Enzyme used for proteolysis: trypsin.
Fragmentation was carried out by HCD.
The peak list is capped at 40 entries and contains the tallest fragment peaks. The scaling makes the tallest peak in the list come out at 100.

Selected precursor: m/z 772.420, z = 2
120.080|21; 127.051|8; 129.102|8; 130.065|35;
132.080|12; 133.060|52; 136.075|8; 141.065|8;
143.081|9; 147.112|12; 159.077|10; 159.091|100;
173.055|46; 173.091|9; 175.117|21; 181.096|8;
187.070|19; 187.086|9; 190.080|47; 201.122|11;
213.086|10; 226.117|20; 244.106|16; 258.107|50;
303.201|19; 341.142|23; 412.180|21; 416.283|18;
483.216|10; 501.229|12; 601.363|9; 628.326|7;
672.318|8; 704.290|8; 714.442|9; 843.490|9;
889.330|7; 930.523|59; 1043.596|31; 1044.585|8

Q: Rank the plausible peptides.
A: ADAATAISELNALGVK
Est. probability: 0.99

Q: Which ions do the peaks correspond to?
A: 147.112 = y1, 303.201 = y3, 416.283 = y4, 601.363 = y6, 714.442 = y7, 843.490 = y8, 930.523 = y9, 1043.596 = y10, 187.070 = b2, 258.107 = b3, 501.229 = b6, 129.102 = y1-H2O, 412.180 = b5-H2O, 483.216 = b6-H2O, 159.077 = a2

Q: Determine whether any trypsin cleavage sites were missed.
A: None were missed.

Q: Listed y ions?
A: y1, y3, y4, y6, y7, y8, y9 and y10.

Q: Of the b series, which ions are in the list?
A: b2, b3 and b6.